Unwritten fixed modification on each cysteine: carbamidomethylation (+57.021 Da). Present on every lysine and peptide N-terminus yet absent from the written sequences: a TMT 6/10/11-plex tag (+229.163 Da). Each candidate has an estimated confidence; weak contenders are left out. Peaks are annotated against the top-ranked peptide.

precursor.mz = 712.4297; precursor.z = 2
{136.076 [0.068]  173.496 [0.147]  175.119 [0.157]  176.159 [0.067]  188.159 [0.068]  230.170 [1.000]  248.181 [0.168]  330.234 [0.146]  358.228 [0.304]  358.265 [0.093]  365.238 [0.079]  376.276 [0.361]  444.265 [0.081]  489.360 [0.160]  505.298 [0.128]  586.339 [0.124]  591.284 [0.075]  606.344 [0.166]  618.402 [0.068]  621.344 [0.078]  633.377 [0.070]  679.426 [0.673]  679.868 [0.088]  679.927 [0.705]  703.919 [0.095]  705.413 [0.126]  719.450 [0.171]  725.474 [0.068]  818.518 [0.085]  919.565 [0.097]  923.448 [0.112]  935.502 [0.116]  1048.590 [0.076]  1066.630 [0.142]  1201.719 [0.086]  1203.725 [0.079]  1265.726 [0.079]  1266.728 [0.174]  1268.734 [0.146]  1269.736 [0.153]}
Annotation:
376.276: y1 +K
489.360: y2 +L
618.402: y3 +E
719.450: y4 +T
818.518: y5 +V
919.565: y6 +T
1066.630: y7 +F
358.228: b1 +Q
505.298: b2 +F
606.344: b3 +T
705.413: b4 +V
935.502: b6 +TE
1048.590: b7 +L
358.265: y1-H2O
330.234: a1
703.919: precursor-NH3++
230.170: whole tag
Suggested sequence: QFTVTELK [99%]
PTMs: only the fixed ones; Formula: C60[13C]8H112N12[15N]2O18; Mass error: -2.8 ppm; Explained intensity: 48%; Bonds covered: 7 of 7; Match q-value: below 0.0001; Neutral mass: 1422.845 Da; Stretches of unproven order: none

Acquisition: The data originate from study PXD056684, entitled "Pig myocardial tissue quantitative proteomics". Taxonomy: Sus scrofa domesticus. The peptides come from proteins digested with trypsin. Which instrument and fragmentation? Orbitrap Fusion and HCD.